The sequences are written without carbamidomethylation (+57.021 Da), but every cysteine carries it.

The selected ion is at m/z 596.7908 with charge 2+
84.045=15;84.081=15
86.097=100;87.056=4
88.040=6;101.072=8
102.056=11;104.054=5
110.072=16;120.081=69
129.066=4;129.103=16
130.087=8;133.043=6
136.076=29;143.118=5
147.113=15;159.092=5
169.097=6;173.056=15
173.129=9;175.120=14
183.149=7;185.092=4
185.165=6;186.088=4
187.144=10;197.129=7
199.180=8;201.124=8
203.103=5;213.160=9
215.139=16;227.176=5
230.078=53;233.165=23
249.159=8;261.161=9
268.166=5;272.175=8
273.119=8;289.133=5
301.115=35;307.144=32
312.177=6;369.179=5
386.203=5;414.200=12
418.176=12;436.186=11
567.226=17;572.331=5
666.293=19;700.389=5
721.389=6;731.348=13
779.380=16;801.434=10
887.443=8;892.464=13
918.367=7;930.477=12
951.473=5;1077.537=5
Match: DGGALIVMECK
Est. probability: 0.99
Close rivals: none
PTMs: only the fixed ones | Molecular formula: C49H85N13O17S2 | Calculated mass: 1191.5628 Da | Share of listed intensity explained: 59% | Cleavages seen: 10 of 10 | Neutral mass: 1191.567 Da
Fragment assignments:
147.113 y1
307.144 y2
436.186 y3
567.226 y4
666.293 y5
779.380 y6
892.464 y7
1077.537 y10
173.056 b2
230.078 b3
301.115 b4
414.200 b5
129.103 y1-H2O
130.087 y1-NH3
289.133 y2-H2O
418.176 y3-H2O
88.040 a1
273.119 a4
386.203 a5
101.072 GA-CO internal
129.066 GA internal
185.165 IV-CO internal
186.088 GGA internal
199.180 LI-CO internal
213.160 IV internal
227.176 LI internal
84.045 imm(E-H2O)
84.081 imm(K-NH3)
86.097 imm(L/I)
102.056 imm(E)
104.054 imm(M)
133.043 imm(C(cam))
Probable co-eluting peptide: LFETQFIHR (2+), giving y1 175.120, b2 261.161, y2 312.177, y4 572.331, y5 700.389, y6 801.434, y7 930.477

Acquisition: The enzyme used for digestion was trypsin. Peptides were fragmented with HCD.